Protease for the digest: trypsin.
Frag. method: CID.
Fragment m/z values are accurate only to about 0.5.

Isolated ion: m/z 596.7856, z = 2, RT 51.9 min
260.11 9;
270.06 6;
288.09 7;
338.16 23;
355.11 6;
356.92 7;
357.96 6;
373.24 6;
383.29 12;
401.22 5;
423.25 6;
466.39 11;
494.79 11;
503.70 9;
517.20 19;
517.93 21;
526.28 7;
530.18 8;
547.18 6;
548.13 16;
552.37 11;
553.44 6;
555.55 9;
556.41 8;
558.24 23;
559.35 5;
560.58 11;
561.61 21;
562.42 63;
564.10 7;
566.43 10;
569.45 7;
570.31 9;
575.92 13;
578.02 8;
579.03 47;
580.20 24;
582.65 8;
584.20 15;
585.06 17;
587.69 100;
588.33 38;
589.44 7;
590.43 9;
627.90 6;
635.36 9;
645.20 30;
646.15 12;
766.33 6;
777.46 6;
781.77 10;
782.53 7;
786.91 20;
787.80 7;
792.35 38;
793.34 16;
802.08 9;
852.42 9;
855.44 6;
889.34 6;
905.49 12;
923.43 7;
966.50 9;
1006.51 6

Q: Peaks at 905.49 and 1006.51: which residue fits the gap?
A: With a residue mass of 101.05, threonine (T) matches the gap of 101.02.

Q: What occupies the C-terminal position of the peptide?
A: Residue: arginine (R).

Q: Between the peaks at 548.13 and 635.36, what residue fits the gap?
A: gap=87.23; residue=serine (S); residue mass=87.03

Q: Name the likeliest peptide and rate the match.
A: GETLFSGYYR
Estimated probability: 99%

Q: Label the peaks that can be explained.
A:
mz,ion
260.11,a3
270.06,b3-H2O
288.09,b3
338.16,y2
373.24,a4
401.22,b4
503.70,y8++
530.18,b5-H2O
548.13,b5
558.24,y4
559.35,y4 13C
587.69,parent-H2O++
635.36,b6
645.20,y5
646.15,y5 13C
792.35,y6
793.34,y6 13C
855.44,b8
905.49,y7
1006.51,y8

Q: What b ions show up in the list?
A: b3, b4, b5, b6 and b8.